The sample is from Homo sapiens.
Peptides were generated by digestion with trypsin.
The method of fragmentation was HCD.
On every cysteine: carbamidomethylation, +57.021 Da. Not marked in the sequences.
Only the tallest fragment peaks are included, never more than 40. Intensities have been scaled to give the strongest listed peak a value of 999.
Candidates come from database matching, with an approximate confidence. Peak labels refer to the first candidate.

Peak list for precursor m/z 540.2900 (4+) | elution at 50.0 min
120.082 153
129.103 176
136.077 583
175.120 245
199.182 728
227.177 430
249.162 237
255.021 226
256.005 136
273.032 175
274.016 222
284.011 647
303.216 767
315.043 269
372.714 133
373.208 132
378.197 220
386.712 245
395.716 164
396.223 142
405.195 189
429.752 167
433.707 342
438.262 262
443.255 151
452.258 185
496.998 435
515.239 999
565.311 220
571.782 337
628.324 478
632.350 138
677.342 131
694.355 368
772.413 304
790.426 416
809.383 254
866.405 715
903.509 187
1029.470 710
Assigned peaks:
120.082 → F immonium
136.077 → Y immonium
175.120 → y1+
199.182 → int. LI-CO
227.177 → int. LI
303.216 → y2+
386.712 → b7-H2O++
395.716 → b7++
396.223 → int. PANL
405.195 → y6++
433.707 → y7++
443.255 → b8-H2O++
452.258 → b8++
515.239 → y8++
565.311 → y4+
571.782 → y9++
628.324 → y10++
677.342 → b6+
694.355 → y5+
772.413 → b7-H2O+
790.426 → b7+
809.383 → y6+
866.405 → y7+
903.509 → b8+
1029.470 → y8+
Best match: EKHPANLILIYGN(+0.98)EFDKR (firm, 99%)
Mods: deamidation on N13 | Share of listed intensity explained: 73% | Source protein: Interleukin-20 receptor subunit alpha (IL20RA, Q9UHF4) | Taxon: Homo sapiens